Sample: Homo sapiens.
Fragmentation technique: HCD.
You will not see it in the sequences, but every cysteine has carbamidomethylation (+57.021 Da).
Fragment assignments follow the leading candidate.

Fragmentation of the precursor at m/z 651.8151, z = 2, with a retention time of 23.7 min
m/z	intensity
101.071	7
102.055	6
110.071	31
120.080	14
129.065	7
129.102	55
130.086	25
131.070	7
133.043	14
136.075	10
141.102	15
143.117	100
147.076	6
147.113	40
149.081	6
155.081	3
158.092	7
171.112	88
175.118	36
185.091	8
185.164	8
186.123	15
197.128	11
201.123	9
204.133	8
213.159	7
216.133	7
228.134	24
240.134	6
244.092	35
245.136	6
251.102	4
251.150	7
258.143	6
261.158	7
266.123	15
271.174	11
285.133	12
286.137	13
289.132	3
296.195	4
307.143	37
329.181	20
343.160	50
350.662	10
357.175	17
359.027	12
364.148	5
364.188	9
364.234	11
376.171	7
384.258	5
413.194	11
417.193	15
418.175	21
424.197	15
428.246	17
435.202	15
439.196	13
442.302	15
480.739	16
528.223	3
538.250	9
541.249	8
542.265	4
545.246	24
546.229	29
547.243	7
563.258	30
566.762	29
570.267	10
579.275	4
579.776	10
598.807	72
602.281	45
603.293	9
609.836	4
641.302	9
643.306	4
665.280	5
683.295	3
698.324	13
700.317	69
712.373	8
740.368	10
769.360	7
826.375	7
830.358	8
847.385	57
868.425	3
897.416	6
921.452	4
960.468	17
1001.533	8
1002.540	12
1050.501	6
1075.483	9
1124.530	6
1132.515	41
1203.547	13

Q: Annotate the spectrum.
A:
y1 +K	147.11
y2 +C	307.14
y3 +Q	435.20
y4 +Q	563.26
y5 +H	700.32
y5(2+)	350.66
y6 +F	847.39
y6(2+)	424.20
y7 +I	960.47
y7(2+)	480.74
y8(2+) +D	538.25
y9 +G	1132.52
y9(2+)	566.76
y10 +A	1203.55
y10(2+)	602.28
b2 +VA	171.11
b3 +G	228.13
b4 +D	343.16
b7 +IFH	740.37
b8 +Q	868.43
y1-H2O	129.10
y1-NH3	130.09
y2-H2O	289.13
y3-H2O	417.19
y3-NH3	418.18
y4-H2O	545.25
y4-NH3	546.23
y5-NH3	683.30
y6-NH3	830.36
a2	143.12
a7	712.37
precursor-NH3(2+)	643.31
internal-AG	129.07
internal-AGD	244.09
internal-IF	261.16
internal-HQ	266.12
internal-FH	285.13
internal-GDI	286.14
internal-AGDI	357.18
internal-FHQ	413.19
internal-FHQQ	541.25
Imm-Q	101.07
Imm-H	110.07
Imm-F	120.08
Imm-C(cam)	133.04

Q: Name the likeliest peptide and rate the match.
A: VAGDIFHQQCK, 99%

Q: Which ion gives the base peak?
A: At m/z 143.117 the ion is a2, which denotes the first 2 residues (VA), charge 1+, minus CO.

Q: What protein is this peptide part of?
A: Glucose-6-phosphate 1-dehydrogenase (G6PD, P11413), residues 376 to 386.

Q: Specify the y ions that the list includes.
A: y1, y2, y3, y4, y5, y6, y7, y8, y9 and y10.

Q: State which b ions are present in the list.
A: b2, b3, b4, b7 and b8.